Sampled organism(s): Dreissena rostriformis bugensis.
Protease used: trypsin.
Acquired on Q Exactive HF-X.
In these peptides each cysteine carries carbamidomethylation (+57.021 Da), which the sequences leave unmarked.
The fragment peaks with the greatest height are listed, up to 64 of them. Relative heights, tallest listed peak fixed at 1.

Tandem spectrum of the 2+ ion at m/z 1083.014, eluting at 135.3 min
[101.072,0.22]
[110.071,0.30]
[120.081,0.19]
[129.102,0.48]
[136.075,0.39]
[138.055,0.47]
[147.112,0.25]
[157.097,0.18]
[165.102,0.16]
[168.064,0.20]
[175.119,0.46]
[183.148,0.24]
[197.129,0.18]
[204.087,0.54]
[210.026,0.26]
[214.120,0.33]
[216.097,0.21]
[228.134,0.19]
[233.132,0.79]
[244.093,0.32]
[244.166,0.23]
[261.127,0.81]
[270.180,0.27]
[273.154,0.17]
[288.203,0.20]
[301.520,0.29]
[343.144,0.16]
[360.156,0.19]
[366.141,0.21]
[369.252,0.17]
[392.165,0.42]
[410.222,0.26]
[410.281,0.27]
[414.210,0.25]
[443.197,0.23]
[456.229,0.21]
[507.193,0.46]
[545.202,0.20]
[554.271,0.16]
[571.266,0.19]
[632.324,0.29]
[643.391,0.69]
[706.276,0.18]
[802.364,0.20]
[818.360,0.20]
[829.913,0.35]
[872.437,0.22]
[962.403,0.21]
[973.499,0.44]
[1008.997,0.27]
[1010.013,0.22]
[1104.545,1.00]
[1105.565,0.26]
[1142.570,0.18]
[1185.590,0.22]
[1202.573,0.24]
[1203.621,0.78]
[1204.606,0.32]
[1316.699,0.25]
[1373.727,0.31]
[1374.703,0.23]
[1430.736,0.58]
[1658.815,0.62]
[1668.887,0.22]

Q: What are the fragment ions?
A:
y1 175.119
y2 288.203
y6 643.391
y9 973.499
y10 1104.545
y11 1203.621
y12 1316.699
y13 1373.727
y14 1430.736
y16 1658.815
y16 2+ 829.913
b2 261.127
b3 392.165
b4 507.193
b9 962.403
y11-H2O 1185.590
b2-CH4SO 197.129
b4-CH4SO 443.197
a2 233.132
TN internal 216.097
GGI internal 228.134
GIV internal 270.180
PMGG internal 343.144
LMD internal 360.156
PMGGI internal 456.229

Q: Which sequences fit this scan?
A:
1. M(+15.99)LMDPMGGIVMTNDGNAILR - good

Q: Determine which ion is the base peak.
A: The peak at m/z 1104.545 comes from y10, that is, the last 10 residues (MTNDGNAILR), charge 1+.